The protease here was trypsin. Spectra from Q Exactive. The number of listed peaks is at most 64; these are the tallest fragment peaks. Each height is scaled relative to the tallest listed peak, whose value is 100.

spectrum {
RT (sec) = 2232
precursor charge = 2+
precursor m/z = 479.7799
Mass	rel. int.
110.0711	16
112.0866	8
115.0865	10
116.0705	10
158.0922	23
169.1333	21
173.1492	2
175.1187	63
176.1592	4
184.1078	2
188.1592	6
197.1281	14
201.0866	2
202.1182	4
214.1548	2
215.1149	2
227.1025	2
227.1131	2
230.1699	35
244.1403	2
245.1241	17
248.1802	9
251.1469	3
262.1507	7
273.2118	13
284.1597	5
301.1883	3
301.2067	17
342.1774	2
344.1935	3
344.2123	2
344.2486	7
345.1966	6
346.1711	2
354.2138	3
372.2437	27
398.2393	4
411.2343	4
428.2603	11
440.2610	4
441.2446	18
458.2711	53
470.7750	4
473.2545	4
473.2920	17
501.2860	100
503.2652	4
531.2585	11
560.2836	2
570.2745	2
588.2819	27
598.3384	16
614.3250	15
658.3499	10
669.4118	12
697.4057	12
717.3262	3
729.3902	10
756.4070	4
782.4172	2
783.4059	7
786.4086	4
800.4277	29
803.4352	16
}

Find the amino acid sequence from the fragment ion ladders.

The neutral mass is 957.545 Da for the 2+ precursor at m/z 479.7799.

y fragments, read from the C-terminus, starting with one water and one proton (19.018):
y1 175.1187: +156.1009 = R
y2 262.1507: +87.0320 = S
y4 458.2711: +196.1204 = maybe P + V; order not shown
y6 658.3499: +200.0788 = maybe A + E; order not shown
From: last y ion; to: whole peptide (MH+); difference: 300.20 = A with the terminal +229.16

b series, read from the N-terminus, beginning at a proton (1.007):
b1 301.2067: +300.1994 = A with the terminal +229.16
b2 372.2437: +71.0370 = A
b3 501.2860: +129.0423 = E
b4 598.3384: +97.0524 = P
b5 697.4057: +99.0673 = V
The whole peptide (MH+ - H2O) lies 243.14 above the last b ion, matching maybe R + S; order not shown

Spectrum assigned to [TMT6plex]-AAEPVSR (calc. 957.545 Da).

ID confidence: 0.99
Fragment matches: {"112.09": "immonium R-NH3", "158.09": "y1-NH3", "169.13": "int PV-CO", "175.12": "y1", "197.13": "int PV", "201.09": "int AE", "227.10": "int EP", "230.17": "whole tag", "244.14": "y2-H2O", "245.12": "y2-NH3", "262.15": "y2", "273.21": "a1", "284.16": "int PVS", "301.21": "b1", "344.19": "y3-NH3", "344.25": "a2", "372.24": "b2", "440.26": "y4-H2O", "441.24": "y4-NH3", "458.27": "y4", "470.78": "parent-H2O++", "473.29": "a3", "501.29": "b3", "598.34": "b4", "658.35": "y6", "669.41": "a5", "697.41": "b5"}